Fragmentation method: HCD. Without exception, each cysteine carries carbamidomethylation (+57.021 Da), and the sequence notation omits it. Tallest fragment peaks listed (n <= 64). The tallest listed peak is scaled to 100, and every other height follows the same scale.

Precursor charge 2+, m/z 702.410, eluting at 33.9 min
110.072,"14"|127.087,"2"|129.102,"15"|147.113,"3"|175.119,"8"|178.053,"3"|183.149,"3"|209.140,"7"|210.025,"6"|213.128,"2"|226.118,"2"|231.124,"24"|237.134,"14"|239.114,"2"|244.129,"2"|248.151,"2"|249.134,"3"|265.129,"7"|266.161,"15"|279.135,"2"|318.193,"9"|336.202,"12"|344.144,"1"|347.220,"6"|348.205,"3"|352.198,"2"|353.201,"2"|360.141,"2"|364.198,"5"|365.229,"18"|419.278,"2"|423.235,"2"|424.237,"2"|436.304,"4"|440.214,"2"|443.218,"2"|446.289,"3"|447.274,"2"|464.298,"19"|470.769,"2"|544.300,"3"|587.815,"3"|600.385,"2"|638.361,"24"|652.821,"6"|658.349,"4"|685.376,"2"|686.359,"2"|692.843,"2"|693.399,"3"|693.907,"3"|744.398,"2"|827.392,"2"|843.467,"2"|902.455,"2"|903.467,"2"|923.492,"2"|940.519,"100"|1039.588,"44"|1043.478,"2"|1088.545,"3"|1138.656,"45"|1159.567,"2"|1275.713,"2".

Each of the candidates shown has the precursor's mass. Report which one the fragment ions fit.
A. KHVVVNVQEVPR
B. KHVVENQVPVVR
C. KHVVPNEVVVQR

The answer is C, KHVVPNEVVVQR. b and y ions that find a matching peak: 10 for A, 10 for B and 12 for C.

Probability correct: 99%
Matched peaks:
| m/z | ion |
|---|---|
| 175.119 | y(1) |
| 600.385 | y(5) |
| 843.467 | y(7) |
| 940.519 | y(8) |
| 470.769 | y(8)++ |
| 1039.588 | y(9) |
| 1138.656 | y(10) |
| 1275.713 | y(11) |
| 638.361 | y(11)++ |
| 266.161 | b(2) |
| 365.229 | b(3) |
| 464.298 | b(4) |
| 923.492 | y(8)-NH3 |
| 248.151 | b(2)-H2O |
| 249.134 | b(2)-NH3 |
| 347.220 | b(3)-H2O |
| 348.205 | b(3)-NH3 |
| 446.289 | b(4)-H2O |
| 447.274 | b(4)-NH3 |
| 436.304 | a(4) |
| 693.399 | prec-H2O++ |
| 209.140 | int HV-CO |
| 237.134 | int HV |
| 336.202 | int HVV |
| 440.214 | int VPNE |
| 110.072 | immonium H |